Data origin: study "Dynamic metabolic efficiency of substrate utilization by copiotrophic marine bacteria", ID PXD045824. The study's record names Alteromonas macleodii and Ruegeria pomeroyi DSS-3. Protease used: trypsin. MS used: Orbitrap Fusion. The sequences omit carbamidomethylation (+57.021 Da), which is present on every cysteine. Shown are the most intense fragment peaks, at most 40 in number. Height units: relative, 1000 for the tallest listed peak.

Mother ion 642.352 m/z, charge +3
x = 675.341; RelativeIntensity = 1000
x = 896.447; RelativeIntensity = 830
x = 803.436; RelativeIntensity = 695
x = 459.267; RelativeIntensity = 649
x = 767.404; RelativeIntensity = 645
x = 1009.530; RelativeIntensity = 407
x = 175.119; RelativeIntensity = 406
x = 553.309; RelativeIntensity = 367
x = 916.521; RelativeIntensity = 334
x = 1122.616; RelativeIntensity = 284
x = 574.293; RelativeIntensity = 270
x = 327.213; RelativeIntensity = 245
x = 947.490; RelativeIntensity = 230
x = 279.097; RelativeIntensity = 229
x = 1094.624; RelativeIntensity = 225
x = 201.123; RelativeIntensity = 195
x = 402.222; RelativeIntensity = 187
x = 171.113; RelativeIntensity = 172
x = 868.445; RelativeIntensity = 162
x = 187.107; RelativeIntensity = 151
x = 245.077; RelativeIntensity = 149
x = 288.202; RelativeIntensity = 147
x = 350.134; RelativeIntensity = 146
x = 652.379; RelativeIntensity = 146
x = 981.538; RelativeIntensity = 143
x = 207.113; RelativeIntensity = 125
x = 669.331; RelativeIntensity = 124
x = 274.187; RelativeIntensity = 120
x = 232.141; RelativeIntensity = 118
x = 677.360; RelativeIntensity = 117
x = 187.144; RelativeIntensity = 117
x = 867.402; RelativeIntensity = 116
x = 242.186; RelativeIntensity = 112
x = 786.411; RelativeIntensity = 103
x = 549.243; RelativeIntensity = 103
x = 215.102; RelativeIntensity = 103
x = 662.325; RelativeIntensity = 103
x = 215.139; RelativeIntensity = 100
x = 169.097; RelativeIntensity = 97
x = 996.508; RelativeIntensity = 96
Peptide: RAVPEVDELLKTDGNIR
Posterior probability: 99%
Modifications: none; Monoisotopic mass: 1924.0378 Da; Matched intensity: 79%; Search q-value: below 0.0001; Source protein: 27 kDa outer membrane protein, putative (SPO2591, Q5LQA2); Residues: 112-128; Protein's organism: Ruegeria pomeroyi; Measured neutral mass: 1924.034 Da
Peak assignments:
- y1 +R, 175.119
- y2 +I, 288.202
- y4 +GN, 459.267
- y5 +D, 574.293
- y6 +T, 675.341
- y7 +K, 803.436
- y7²⁺, 402.222
- y8 +L, 916.521
- b3 +RAV, 327.213
- b5 +PE, 553.309
- b6 +V, 652.379
- b7 +D, 767.404
- b8 +E, 896.447
- b9 +L, 1009.530
- b10 +L, 1122.616
- y7-NH3, 786.411
- a8, 868.445
- a9, 981.538
- a10, 1094.624
- int(AV), 171.113
- int(VD-CO), 187.107
- int(VD), 215.102
- int(LK), 242.186
- int(DE), 245.077